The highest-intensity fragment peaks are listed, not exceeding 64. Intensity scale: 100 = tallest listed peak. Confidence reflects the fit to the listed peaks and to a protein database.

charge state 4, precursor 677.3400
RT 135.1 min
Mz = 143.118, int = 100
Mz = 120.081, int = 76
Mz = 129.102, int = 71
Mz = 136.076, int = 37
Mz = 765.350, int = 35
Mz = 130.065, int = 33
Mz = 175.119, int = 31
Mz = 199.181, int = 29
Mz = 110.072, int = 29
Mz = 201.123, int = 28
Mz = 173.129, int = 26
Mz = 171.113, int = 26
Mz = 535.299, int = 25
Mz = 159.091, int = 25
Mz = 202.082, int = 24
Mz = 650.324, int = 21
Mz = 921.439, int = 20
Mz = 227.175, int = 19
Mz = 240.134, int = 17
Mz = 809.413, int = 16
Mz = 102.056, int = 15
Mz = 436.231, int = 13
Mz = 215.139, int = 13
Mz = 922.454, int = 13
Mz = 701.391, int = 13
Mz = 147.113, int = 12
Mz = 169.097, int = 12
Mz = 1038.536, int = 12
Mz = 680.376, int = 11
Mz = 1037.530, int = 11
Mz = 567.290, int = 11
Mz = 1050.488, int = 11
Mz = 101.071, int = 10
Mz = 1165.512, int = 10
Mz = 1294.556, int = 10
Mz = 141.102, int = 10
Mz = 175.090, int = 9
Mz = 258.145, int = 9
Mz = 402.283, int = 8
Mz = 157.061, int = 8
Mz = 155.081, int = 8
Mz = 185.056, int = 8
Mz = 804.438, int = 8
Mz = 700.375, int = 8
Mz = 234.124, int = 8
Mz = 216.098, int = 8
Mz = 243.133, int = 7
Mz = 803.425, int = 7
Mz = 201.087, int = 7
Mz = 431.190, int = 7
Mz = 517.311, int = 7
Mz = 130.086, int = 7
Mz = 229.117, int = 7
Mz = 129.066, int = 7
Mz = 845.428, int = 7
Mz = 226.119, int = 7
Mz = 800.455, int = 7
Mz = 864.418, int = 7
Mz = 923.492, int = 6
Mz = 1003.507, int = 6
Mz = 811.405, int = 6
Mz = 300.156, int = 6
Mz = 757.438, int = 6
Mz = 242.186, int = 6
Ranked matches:
1) GLSNFTSTHLLLKEDEGVDDVNFR | confident
Molecular formula: C118H184N32O41 | Calculated monoisotopic mass: 2705.3297 Da | Error: +0.5 ppm | Matched intensity: 54% | Bond coverage: 12 of 23 | Protein match: Methyl-CpG-binding domain protein 4 (MBD4, O95243)
Fragment ions:
* 143.118 = a_2+
* 120.081 = Imm-F
* 765.350 = y_6+
* 175.119 = y_1+
* 199.181 = internal-LL-CO
* 110.072 = Imm-H
* 201.123 = internal-LS
* 173.129 = internal-LS-CO
* 171.113 = b_2+
* 535.299 = y_4+
* 202.082 = internal-SN
* 650.324 = y_5+
* 921.439 = y_8+
* 227.175 = internal-LL
* 240.134 = b_3-H2O+
* 102.056 = Imm-E
* 436.231 = y_3+
* 1050.488 = y_9+
* 1165.512 = y_10+
* 1294.556 = y_11+
* 258.145 = b_3+
* 864.418 = y_7+
* 242.186 = internal-LK

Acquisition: organism=Homo sapiens. Digestion: trypsin. The peptide ions were fragmented by HCD.